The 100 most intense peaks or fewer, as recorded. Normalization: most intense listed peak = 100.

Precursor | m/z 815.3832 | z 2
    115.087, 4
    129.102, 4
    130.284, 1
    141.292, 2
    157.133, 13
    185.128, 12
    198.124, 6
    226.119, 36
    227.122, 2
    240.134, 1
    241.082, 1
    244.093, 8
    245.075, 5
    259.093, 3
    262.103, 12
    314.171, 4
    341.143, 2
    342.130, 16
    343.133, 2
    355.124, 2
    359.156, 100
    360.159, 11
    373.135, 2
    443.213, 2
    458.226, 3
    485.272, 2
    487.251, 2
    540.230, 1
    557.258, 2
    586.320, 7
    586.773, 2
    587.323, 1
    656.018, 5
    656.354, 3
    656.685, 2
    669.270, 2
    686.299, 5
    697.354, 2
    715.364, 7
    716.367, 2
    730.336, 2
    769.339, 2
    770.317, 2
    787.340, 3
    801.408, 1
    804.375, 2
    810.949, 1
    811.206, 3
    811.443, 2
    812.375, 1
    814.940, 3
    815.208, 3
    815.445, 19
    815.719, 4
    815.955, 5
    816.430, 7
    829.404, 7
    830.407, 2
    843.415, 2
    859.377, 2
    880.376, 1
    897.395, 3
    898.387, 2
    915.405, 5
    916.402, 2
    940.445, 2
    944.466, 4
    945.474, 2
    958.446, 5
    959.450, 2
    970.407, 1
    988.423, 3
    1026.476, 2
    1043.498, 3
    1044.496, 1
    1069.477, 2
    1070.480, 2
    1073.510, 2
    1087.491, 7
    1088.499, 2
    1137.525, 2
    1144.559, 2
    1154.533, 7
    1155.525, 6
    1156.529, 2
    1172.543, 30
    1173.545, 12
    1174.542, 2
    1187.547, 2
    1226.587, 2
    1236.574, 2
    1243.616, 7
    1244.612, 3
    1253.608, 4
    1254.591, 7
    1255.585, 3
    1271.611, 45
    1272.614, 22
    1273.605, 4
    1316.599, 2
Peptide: ALEENETQKEVPQD (very high, 99%)
PTMs: none; Monoisotopic mass: 1628.7530 Da; Cleavages seen: 11 of 13; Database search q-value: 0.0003; Protein's organism: Homo sapiens; Order not shown by the fragments: A1-L2, Q13-D14
Ion assignments:
y2: 262.10
y3: 359.16
y4: 458.23
y6: 715.36
y7: 843.42
y8: 944.47
y9: 1073.51
y10: 1187.55
y11: 1316.60
b2: 185.13
b3: 314.17
b4: 443.21
b5: 557.26
b6: 686.30
b7: 787.34
b8: 915.41
b9: 1043.50
b10: 1172.54
b10²⁺: 586.77
b11: 1271.61
y2-H2O: 244.09
y2-NH3: 245.08
y3-H2O: 341.14
y3-NH3: 342.13
y6-H2O: 697.35
b5-NH3: 540.23
b6-NH3: 669.27
b7-H2O: 769.34
b7-NH3: 770.32
b8-H2O: 897.40
b8-NH3: 898.39
b9-NH3: 1026.48
b10-H2O: 1154.53
b11-H2O: 1253.61
b11-NH3: 1254.59
a2: 157.13
a11: 1243.62
internal PQ-CO: 198.12
internal PQ: 226.12
internal EE-H2O: 241.08
internal EE: 259.09
internal EEN-H2O: 355.12
internal EEN: 373.14
internal QKEV: 485.27
internal ETQK: 487.25
internal PQ iso1: 227.12
y3-NH3 iso1: 343.13
y3 iso1: 360.16
y6 iso1: 716.37
b8 iso1: 916.40
y8 iso1: 945.47
b9 iso1: 1044.50
b10 iso1: 1173.55
b10 iso2: 1174.54
a11 iso1: 1244.61
b11-NH3 iso1: 1255.59
b11 iso1: 1272.61

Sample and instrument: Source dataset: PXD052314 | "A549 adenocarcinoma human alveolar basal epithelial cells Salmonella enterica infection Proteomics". The study covers Escherichia coli and Homo sapiens. The study asks whether proteasome-derived peptides act as antimicrobial defense peptides and how proteasome composition changes during bacterial infection. A549 lung epithelial cells were infected with Salmonella enterica for 1 or 4 hours in triplicate and analysed by whole-cell shotgun proteomics, peptidomics of proteasome-derived peptides (MAPP) and proteasome pull-down proteomics. Experimental condition: strain: A549; material: cells. Note that the peptides were measured with no protease digestion. Fragmentation: HCD; instrument: Orbitrap Exploris 480.